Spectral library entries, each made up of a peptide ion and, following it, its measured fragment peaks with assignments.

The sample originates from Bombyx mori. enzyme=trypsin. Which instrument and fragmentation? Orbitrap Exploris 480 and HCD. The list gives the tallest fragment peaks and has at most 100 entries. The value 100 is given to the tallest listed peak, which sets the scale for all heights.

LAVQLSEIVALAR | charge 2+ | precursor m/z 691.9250
147.112 2
157.134 18 a(2)
158.092 1 y(1)-NH3
159.091 1
167.081 1
171.114 5 internal AV
173.128 1 internal LS-CO
175.119 14 y(1)
183.149 1
185.129 47 b(2)
196.144 2
197.129 3
199.070 1 internal SE-H2O
200.139 1 internal VQ-CO
201.124 2 internal LS
211.108 5
211.144 1
214.156 7 internal QL-CO
215.083 1
217.081 2 internal SE
224.139 2
227.175 2
228.135 31 internal VQ
229.134 2
239.176 5
242.151 6 internal QL
244.166 1
246.157 7 y(2)
247.074 2
253.191 1
261.155 1
284.197 13 b(3)
288.202 2
298.213 1
299.173 10 internal AVQ
301.225 6
312.154 2 internal LSE-H2O
313.188 2
324.190 1
326.100 2
327.166 2
330.166 3 internal LSE
338.207 2
341.220 4 internal VQL
342.214 2 y(3)-NH3
355.124 2
355.234 2 internal VALA
359.241 4 y(3)
362.102 4
367.235 1
374.119 2
383.119 5
383.191 1
384.266 2
395.229 1 b(4)-NH3
409.244 3
412.256 12 b(4)
413.255 3 y(4)-NH3
419.245 3
423.188 2
426.271 4
429.237 1 internal SEIV
430.278 13 y(4)
438.164 1
441.198 2
449.783 1
480.322 3
482.263 2
497.344 2 a(5)
500.273 2
525.341 3 b(5)
529.347 19 y(5)
532.320 1
541.324 12 y(10)-H2O++
550.279 4
554.283 2
571.314 1
589.354 2
604.176 2
613.358 2
642.432 22 y(6)
679.327 7
688.426 1
741.415 1 b(7)
753.463 1 y(7)-H2O
771.474 23 y(7)
778.400 3
840.494 3 y(8)-H2O
858.507 100 y(8)
893.422 3
898.562 6
953.572 3 b(9)
971.591 77 y(9)
1008.457 3
1081.644 4 y(10)-H2O
1082.624 15 y(10)-NH3
1099.651 45 y(10)
1163.690 1
1198.722 11 y(11)
1269.754 4 y(12)
P(correct): 99%

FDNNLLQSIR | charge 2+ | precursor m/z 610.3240
128.108 5
129.067 4
129.103 14
130.087 5
131.082 9
136.076 13
141.066 6
146.097 7
147.113 13
157.134 8
158.094 5 y(1)-NH3
159.077 29
159.092 6
169.134 4
173.128 9 internal SI-CO
175.119 54 y(1)
183.151 5
184.072 5
185.093 6
185.129 5
187.071 19
187.145 7
191.120 6
197.130 7
199.181 5
200.140 5
200.298 4
201.123 9 internal SI
202.084 4 internal DN-CO
212.066 5
217.098 18
218.152 4
219.114 4
226.156 6
228.284 11
229.094 11 internal NN
229.120 7
230.078 6 internal DN
235.109 24 a(2)
244.093 11
263.104 27 b(2)
271.178 5 y(2)-NH3
280.130 6
288.204 8 y(2)
315.203 8
327.131 9
328.133 11
342.180 8 internal NNL
344.121 7 internal DNN
345.144 8
347.151 6
375.236 31 y(3)
377.145 7 b(3)
413.221 4
457.134 7
458.214 5
474.164 9 b(4)-NH3
485.279 5 y(4)-H2O
486.270 15 y(4)-NH3
491.191 10 b(4)
503.296 51 y(4)
537.212 10
537.718 11
542.225 9
546.224 6
559.254 10
587.237 9
604.270 4 b(5)
616.380 100 y(5)
626.369 8
672.429 11
673.424 15
729.468 35 y(6)
758.452 8
759.457 24
760.462 46
843.512 23 y(7)
858.447 9
859.462 5
872.539 5
873.548 15
874.548 24
875.550 24
940.523 9 y(8)-NH3
957.548 28 y(8)
975.613 5
1033.615 13
1038.529 5
1055.562 7 y(9)-NH3
1072.576 23 y(9)
1083.552 15
P(correct): 99%